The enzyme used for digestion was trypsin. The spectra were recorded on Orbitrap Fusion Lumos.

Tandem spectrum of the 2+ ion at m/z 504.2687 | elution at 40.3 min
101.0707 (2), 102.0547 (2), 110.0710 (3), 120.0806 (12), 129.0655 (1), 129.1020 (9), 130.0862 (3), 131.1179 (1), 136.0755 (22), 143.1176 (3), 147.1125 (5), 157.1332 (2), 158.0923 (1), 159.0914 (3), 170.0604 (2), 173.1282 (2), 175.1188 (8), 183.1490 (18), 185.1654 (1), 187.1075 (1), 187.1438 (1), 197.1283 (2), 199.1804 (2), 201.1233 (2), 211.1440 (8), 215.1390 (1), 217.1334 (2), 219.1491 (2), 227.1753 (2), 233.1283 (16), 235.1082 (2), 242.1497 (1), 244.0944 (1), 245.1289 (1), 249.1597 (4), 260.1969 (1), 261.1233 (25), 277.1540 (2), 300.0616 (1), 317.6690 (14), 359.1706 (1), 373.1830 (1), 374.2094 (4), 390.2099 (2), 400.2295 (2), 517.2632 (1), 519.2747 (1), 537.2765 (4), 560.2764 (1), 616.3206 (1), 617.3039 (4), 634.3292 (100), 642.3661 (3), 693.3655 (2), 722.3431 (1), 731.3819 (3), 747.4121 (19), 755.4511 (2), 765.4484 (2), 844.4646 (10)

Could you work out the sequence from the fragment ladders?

Converting the precursor at m/z 504.2687 (2+) to neutral mass gives 1006.523 Da.

Stepping through the y ions from the C-terminus, beginning from water plus a proton (19.018):
y1 175.1188: +156.1010 = R
y3 390.2099: +215.0911 = possibly N + T, or Q + S (order not shown)
y4 537.2765: +147.0666 = F
y5 634.3292: +97.0527 = P
y6 747.4121: +113.0829 = L/I
y7 844.4646: +97.0525 = P
From the final y ion to the full peptide (MH+): 163.07 = Y

b series, read from the N-terminus, beginning at a proton (1.007):
b2 261.1233: +260.1160 = possibly L/I + M(+15.99), or P + Y (order not shown)
b3 374.2094: +113.0861 = L/I

From these steps alone: YPLPF[gap 215.0911]R. Mass does not tell L from I, so L stands for either.

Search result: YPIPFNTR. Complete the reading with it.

NT accounts for the 215.0911 gap (calc. 215.091).
Total: 1006.524 Da calculated, 1006.523 Da from the precursor.

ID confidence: almost certain
Explained peaks: Imm-F at 120.0806; Imm-Y at 136.0755; y1-NH3 at 158.0923; y1 at 175.1188; int. PI-CO at 183.1490; int. PI at 211.1440; int. PF-CO at 217.1334; a2 at 233.1283; int. PF at 245.1289; b2 at 261.1233; y5++ at 317.6690; int. PFN at 359.1706; y3-NH3 at 373.1830; b3 at 374.2094; y3 at 390.2099; y4 at 537.2765; y5-H2O at 616.3206; y5-NH3 at 617.3039; y5 at 634.3292; y6 at 747.4121; y7 at 844.4646